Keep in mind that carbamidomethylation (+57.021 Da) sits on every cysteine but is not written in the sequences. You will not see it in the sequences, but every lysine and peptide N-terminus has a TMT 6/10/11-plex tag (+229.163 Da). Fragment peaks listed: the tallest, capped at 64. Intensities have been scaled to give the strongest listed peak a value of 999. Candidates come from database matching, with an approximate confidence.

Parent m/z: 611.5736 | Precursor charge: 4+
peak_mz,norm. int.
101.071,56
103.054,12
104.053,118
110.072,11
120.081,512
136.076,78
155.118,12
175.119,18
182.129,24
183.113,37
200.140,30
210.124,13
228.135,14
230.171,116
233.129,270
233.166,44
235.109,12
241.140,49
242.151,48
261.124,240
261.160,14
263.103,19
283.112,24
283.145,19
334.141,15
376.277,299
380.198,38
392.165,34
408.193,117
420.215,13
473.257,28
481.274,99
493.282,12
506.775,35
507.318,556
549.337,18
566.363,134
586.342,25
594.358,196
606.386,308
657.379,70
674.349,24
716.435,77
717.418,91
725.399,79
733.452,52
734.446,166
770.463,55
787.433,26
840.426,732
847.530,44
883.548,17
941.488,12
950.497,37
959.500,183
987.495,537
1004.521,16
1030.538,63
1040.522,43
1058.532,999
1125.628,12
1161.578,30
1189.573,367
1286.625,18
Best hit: HNIMDFAMPYFIQVMK [99%]
Calculated monoisotopic mass: 2442.2668 Da; Error: -0.6 ppm; Bond coverage: 13 of 15; Observed mass: 2442.265 Da
Peaks accounted for: b7 at 1058.532 | b5 at 840.426 | y2 at 507.318 | b6 at 987.495 | F immonium at 120.081 | b8 at 1189.573 | y3 at 606.386 | y1 at 376.277 | int. PY-CO at 233.129 | int. PY at 261.124 | b3 at 594.358 | a6 at 959.500 | y4 at 734.446 | a3 at 566.363 | M immonium at 104.053 | int. PYF at 408.193 | intact tag at 230.171 | b2 at 481.274 | y4-NH3 at 717.418 | b4 at 725.399 | Y immonium at 136.076 | y4-H2O at 716.435 | a7 at 1030.538 | Q immonium at 101.071 | b2^2 at 241.140 | int. IQ at 242.151 | int. FI-CO at 233.166 | y5 at 847.530 | b7-H2O at 1040.522 | int. MPY at 392.165 | a8 at 1161.578 | int. NI-CO at 200.140 | int. DF at 263.103 | b9 at 1286.625 | int. DFA at 334.141 | int. FI at 261.160 | int. NI at 228.135 | int. DF-CO at 235.109 | H immonium at 110.072

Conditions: Organism of origin: Homo sapiens. Sample details: material: esophageal biopsy; multiplexed: Barrett's esophagus, paired adjacent normal and non-Barrett's control biopsies. Peptides were produced with trypsin as the protease. MS used: Q Exactive HF-X. These are deconvoluted peaks, so an ion of higher charge, the precursor included, can appear at its 1+ m/z.